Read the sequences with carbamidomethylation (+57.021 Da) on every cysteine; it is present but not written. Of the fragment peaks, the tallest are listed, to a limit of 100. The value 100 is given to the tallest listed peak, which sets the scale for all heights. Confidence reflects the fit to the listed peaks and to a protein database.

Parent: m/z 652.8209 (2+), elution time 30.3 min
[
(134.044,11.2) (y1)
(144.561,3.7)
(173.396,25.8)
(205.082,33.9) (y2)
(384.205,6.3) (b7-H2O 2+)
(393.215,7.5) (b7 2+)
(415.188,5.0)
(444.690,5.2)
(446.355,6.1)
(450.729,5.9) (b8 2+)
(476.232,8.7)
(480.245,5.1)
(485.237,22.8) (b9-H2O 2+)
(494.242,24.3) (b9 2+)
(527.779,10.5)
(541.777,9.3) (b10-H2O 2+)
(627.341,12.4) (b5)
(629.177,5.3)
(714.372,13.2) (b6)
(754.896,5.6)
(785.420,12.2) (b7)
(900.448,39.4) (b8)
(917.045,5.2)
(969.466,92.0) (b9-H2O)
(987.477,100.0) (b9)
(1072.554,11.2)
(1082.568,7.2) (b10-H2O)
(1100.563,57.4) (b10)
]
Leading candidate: RIELDSADSIAD
Probability correct: 0.99
Next best: none found
Chemical formula: C53H89N15O23; Calculated monoisotopic mass: 1303.6256 Da; Intensity explained: 82%; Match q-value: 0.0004; Source protein: Bifunctional phosphoglucose/phosphomannose isomerase (FEAC_12120, A0A0D8FVD4); Protein positions: 181-192; Species: Ferrimicrobium acidiphilum; Neutral mass: 1303.627 Da; Peptide ends: one end was not made by the enzyme

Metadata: Material from Ferrimicrobium acidiphilum DSM 19497 was analysed. Experimental condition: run type: fraction series; strain: DSM 19497; material: cells; fraction: basic reverse phase fraction 03. The protease used was trypsin. Tandem mass spectra were obtained on Orbitrap Fusion by means of HCD fragmentation.